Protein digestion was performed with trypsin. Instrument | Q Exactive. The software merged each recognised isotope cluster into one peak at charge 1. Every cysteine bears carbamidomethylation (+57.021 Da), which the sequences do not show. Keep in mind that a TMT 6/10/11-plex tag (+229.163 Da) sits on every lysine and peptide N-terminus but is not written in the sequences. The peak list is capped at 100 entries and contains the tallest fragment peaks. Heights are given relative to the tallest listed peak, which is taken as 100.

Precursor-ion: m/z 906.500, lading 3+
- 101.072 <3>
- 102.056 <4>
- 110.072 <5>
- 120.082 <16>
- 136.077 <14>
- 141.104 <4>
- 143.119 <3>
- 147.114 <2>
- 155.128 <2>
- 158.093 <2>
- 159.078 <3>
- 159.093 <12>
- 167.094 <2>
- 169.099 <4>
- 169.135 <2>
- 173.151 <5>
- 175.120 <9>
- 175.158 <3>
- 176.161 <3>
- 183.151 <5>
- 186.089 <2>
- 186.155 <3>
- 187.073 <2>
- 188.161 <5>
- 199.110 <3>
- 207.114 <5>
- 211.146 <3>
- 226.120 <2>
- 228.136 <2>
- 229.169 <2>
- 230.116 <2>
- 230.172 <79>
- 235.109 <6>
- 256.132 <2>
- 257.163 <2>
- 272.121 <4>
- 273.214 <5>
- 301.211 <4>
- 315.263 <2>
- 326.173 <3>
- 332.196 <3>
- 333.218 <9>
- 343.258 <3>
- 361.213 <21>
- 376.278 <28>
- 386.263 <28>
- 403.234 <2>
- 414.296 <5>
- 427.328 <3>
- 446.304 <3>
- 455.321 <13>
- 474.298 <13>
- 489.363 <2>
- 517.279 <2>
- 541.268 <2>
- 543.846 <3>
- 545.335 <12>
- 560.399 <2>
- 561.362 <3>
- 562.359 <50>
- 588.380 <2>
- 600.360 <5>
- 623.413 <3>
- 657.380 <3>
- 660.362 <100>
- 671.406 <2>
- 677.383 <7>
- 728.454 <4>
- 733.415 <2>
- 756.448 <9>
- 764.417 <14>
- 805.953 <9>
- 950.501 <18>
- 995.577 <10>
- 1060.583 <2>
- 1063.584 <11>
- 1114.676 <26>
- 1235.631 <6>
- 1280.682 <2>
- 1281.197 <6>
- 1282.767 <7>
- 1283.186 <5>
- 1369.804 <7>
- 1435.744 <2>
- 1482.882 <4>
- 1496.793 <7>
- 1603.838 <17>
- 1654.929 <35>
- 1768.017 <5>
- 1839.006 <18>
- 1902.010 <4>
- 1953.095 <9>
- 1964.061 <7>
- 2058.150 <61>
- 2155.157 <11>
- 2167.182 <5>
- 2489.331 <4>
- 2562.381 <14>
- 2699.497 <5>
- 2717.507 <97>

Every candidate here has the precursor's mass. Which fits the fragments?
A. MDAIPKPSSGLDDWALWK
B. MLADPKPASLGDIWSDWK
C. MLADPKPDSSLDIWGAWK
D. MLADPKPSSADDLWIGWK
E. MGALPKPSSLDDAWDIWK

Answer: B

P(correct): 99%
Identified fragments:
  660.362 b4+
  2717.507 prec+
  230.172 tag ion
  2058.150 y14+
  562.359 y2+
  1654.929 b12+
  376.278 y1+
  1114.676 b6+
  361.213 b1+
  950.501 y5+
  1603.838 y12+
  764.417 y4+
  455.321 PK internal
  474.298 b2+
  545.335 b3+
  159.093 immonium W
  2155.157 y15-H2O+
  1063.584 y6+
  333.218 a1+
  677.383 y3+
  1282.767 b8+
  1369.804 b9+
  1235.631 y8+
  1768.017 b13+
  1482.882 b10+
  169.099 PA internal
  141.104 PA-CO internal
  427.328 PK-CO internal
  159.078 AS internal
  623.413 PKPA internal
  446.304 a2+
  541.268 PASLGD internal
  256.132 PAS internal
  1435.744 y10+
  187.073 AD internal